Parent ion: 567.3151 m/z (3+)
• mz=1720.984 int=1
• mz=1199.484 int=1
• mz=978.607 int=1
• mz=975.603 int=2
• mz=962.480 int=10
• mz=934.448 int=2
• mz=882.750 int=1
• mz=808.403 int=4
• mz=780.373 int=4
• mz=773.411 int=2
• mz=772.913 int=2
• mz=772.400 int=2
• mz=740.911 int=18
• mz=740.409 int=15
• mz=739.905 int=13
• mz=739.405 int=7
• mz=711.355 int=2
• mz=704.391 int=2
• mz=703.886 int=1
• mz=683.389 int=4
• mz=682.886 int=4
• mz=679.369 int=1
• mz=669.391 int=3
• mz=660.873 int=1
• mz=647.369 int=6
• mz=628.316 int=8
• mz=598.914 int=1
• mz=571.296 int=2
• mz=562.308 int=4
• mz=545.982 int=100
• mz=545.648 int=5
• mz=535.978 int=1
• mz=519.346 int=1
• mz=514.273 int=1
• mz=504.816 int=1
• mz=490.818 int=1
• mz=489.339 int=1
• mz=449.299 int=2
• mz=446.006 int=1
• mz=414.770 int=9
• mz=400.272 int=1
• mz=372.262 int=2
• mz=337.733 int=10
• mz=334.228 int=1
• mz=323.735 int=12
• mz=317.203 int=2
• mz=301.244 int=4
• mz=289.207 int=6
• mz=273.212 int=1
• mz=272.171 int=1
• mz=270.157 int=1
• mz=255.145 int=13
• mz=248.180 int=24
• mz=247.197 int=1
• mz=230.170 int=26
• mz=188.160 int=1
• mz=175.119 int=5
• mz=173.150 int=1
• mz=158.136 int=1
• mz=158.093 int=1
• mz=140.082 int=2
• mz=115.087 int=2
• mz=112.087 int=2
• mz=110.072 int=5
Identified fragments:
* 175.119 = y1
* 272.171 = y2
* 514.273 = y6
* 571.296 = y7
* 628.316 = y8
* 317.203 = b1
* 337.733 = b2++
* 414.770 = b4++
* 679.369 = b11++
* 158.093 = y1-NH3
* 255.145 = y2-NH3
* 711.355 = y9-CH4SO
* 808.403 = y10-CH4SO
* 962.480 = y12-CH4SO
* 289.207 = a1
* 545.982 = prec-CH4SO+++
* 112.087 = imm(R-NH3)
* 230.170 = cleaved tag
Potential peptides:
#1 (+229.16)-SK(+229.16)PGPM(+15.99)GGGGGAPR (almost certain, 99%)
Mods: a TMT 6/10/11-plex tag on the N-terminus, a TMT 6/10/11-plex tag on K2 and oxidation on M6 | Calculated mass: 1698.9241 Da | Precursor mass error: -0.4 ppm | Intensity explained: 54% | Bonds covered: 9 of 13 | Protein match: Serine/arginine-rich splicing factor 9 (srsf9, I3K8W9) | Organism: Oreochromis niloticus | Order taken from the database: P3-G4, P5-M6

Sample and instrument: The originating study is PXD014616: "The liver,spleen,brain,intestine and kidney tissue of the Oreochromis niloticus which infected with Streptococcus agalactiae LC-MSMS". organism=Oreochromis niloticus niloticus. Digestion: trypsin. Which instrument and fragmentation? Q Exactive and HCD.